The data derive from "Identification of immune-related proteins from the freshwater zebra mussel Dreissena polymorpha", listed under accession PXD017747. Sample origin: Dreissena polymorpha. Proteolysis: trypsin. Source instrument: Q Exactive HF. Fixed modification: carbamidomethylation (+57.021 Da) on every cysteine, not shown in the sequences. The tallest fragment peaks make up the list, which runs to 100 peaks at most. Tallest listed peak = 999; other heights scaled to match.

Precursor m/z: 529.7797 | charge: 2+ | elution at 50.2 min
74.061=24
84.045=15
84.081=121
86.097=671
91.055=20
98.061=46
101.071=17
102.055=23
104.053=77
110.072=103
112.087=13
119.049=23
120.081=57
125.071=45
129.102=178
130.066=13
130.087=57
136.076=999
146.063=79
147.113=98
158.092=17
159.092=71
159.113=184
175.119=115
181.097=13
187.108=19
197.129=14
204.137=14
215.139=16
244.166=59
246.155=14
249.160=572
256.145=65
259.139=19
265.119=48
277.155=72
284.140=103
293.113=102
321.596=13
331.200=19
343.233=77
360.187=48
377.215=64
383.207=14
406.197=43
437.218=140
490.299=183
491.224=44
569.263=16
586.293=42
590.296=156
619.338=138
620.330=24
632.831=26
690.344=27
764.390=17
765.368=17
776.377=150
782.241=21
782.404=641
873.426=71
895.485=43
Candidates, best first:
  YIYEITTR (prob. 0.99)
Elemental formula: C49H75N11O15
Precursor error: +0.4 ppm
Share of listed intensity explained: 62%
Neutral mass: 1057.545 Da
Residues the ladder does not order: none
Ion assignments:
136.076  imm Y
86.097  imm L/I
782.404  y6+
249.160  a2+
490.299  y4+
619.338  y5+
175.119  y1+
293.113  int YE
277.155  b2+
377.215  y3+
360.187  y3-NH3+
265.119  int YE-CO
895.485  y7+
406.197  int IYE
74.061  imm T
102.055  imm E
764.390  y6-H2O+
158.092  y1-NH3+
215.139  int IT
569.263  b4+
84.045  imm E-H2O
197.129  int IT-H2O
112.087  imm R-NH3